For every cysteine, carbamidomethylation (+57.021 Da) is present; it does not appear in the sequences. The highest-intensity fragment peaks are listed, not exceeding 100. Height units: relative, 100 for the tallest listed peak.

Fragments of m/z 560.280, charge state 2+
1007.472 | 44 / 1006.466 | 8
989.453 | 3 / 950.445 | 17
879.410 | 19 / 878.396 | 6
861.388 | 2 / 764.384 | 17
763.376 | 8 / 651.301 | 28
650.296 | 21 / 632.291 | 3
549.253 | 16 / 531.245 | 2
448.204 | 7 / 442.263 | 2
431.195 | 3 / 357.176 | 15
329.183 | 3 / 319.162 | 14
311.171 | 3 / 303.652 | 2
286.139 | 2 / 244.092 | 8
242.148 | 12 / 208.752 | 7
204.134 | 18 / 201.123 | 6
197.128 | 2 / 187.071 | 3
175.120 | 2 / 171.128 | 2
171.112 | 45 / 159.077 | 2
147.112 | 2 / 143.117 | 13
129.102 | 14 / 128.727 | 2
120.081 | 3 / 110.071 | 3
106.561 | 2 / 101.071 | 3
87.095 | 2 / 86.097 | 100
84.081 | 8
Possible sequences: {"LGADLTTEDGK": 0.99}
Mods: none | Chemical formula: C46H78N12O20 | Intensity explained: 67% | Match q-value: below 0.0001 | Precursor neutral mass: 1118.545 Da
Identified fragments: 84.081 immonium K-17 | 86.097 immonium L/I | 129.102 y1-18 | 143.117 a2 | 147.112 y1 | 159.077 internal AD-28 | 171.112 b2 | 187.071 internal AD | 204.134 y2 | 242.148 b3 | 244.092 internal GAD | 319.162 y3 | 329.183 a4 | 357.176 b4 | 431.195 y8-17(2+) | 448.204 y4 | 531.245 y5-18 | 549.253 y5 | 632.291 y6-18 | 650.296 y6 | 763.376 y7 | 861.388 y8-17 | 878.396 y8 | 989.453 y10-17 | 1006.466 y10

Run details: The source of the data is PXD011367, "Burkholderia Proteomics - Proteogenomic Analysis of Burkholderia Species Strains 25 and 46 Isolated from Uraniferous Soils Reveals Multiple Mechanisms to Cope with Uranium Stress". Species of origin: Burkholderia sp. H5.7(2011). The sample: strain: SRS-46; genome: SAMN08567954; material: cells; treatment: untreated (no uranium); dose: 0 µM uranium; time: 1 day; medium: 4 M medium with 0.04% yeast extract. Peptides were produced with trypsin as the protease. Note that the instrument was Q Exactive.